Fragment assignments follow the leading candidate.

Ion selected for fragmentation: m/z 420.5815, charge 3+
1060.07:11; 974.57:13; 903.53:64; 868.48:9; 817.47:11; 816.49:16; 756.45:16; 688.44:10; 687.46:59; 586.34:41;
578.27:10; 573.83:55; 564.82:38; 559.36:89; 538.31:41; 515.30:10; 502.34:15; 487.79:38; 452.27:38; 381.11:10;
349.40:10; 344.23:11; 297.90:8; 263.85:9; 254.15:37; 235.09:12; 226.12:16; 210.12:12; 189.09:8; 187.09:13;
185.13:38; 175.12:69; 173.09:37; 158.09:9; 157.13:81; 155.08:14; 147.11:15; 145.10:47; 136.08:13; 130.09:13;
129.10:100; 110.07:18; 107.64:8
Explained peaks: 175.12 -> y1 +R | 502.34 -> y4 +TLI | 559.36 -> y5 +G | 687.46 -> y6 +K | 344.23 -> y6++ | 816.49 -> y7 +E | 903.53 -> y8 +S | 452.27 -> y8++ | 974.57 -> y9 +A | 487.79 -> y9++ | 538.31 -> y10++ +T | 573.83 -> y11++ +A | 185.13 -> b2 +IA | 158.09 -> y1-NH3 | 564.82 -> y11-H2O++ | 157.13 -> a2 | 145.10 -> internal AT-CO | 155.08 -> internal AT-H2O | 173.09 -> internal AT
Shortlist: {"IATASEKGTLIR": 0.99}
Modified residues: none
Chemical formula: C54H98N16O18
Mass error: -1.5 ppm
Bonds covered: 9 of 11
From protein: WD repeat domain phosphoinositide-interacting protein 3 (WDR45B, Q5MNZ6)
Protein positions: 200-211
Species: Homo sapiens
Precursor neutral mass: 1258.723 Da

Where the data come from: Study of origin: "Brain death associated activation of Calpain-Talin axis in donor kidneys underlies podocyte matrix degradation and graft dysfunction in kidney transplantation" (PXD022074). Sample: Homo sapiens. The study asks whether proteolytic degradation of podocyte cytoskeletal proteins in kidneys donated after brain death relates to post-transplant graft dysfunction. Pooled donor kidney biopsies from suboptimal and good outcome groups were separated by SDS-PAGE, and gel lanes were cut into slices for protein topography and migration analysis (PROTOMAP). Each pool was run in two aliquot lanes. Sample conditions: run type: fraction series; material: kidney cortex biopsy, pooled; fraction: gel slice 17. The protein sample was treated with trypsin for digestion. The mass spectrometer was Q Exactive HF.